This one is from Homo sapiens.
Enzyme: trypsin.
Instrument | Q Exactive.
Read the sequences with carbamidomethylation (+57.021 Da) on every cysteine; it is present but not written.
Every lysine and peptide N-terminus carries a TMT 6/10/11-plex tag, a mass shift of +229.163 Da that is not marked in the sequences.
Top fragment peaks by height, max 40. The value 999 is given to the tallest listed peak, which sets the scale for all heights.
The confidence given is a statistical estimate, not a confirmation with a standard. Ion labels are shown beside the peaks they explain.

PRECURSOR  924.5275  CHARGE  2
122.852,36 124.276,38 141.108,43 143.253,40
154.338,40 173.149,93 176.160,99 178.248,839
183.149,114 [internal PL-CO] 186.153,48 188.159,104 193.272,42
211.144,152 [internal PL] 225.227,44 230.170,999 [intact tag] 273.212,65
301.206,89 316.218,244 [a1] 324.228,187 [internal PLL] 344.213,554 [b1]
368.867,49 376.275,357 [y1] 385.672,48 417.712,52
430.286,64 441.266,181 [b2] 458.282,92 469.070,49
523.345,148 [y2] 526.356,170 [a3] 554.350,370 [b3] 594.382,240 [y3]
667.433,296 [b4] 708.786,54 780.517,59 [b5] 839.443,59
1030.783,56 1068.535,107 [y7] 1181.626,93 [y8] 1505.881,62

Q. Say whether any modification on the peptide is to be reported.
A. None to report.

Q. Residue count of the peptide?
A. Residues: 12.

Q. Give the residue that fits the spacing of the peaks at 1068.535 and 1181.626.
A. For a gap of 113.091, the match is leucine or isoleucine (L/I), with residue mass 113.084.

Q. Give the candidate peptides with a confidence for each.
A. NPLLITEEDAFK
Assignment confidence: 99%

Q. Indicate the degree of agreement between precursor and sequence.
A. From the calculated m/z, 924.5296, an error of -2.3 ppm follows.

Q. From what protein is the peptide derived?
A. Switch-associated protein 70 (SWAP70, Q9UH65), residues 106 to 117.